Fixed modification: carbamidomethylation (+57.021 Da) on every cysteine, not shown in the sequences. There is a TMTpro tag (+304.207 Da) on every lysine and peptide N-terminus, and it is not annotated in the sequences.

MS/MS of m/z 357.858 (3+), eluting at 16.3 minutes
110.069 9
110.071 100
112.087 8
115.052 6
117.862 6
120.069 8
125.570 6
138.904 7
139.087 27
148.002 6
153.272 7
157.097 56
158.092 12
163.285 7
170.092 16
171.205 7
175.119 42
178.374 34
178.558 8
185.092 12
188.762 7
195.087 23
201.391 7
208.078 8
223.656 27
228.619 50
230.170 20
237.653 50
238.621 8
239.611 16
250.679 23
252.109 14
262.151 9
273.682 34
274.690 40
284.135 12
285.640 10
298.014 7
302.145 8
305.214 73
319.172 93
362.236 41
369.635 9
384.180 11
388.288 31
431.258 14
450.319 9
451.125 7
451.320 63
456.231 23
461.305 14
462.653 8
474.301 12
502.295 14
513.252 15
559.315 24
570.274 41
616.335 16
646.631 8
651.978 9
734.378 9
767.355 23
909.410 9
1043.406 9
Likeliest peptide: GS[-18.0106]AGGHGSR (prob. 0.90)
PTMs: dehydration on S2
Elemental formula: C37[13C]7H71N15[15N]2O14
Matched intensity: 46%
Measured neutral mass: 1070.552 Da
Order taken from the database: none
Interpreted peaks:
imm. H 110.07
imm. R-NH3 112.09
y1-NH3 158.09
y1 175.12
y4 2+ 228.62
int GGH 252.11
y2 262.15
y6 2+ 285.64
y3-NH3 302.15
cleaved tag 305.21
y3 319.17
b1 362.24
b2 431.26
y4 456.23
a3 474.30
b3 502.30
y5 513.25
b4 559.32
y6 570.27
b5 616.34

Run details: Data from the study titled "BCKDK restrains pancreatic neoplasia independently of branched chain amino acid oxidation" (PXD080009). The sample under study is from Mus musculus. The sample: material: pancreas tissue; extract: phosphopeptide enrichment (Fe-NTA). Protease used: trypsin. The fragmentation method was HCD, and the measurements were made on Orbitrap Fusion Lumos.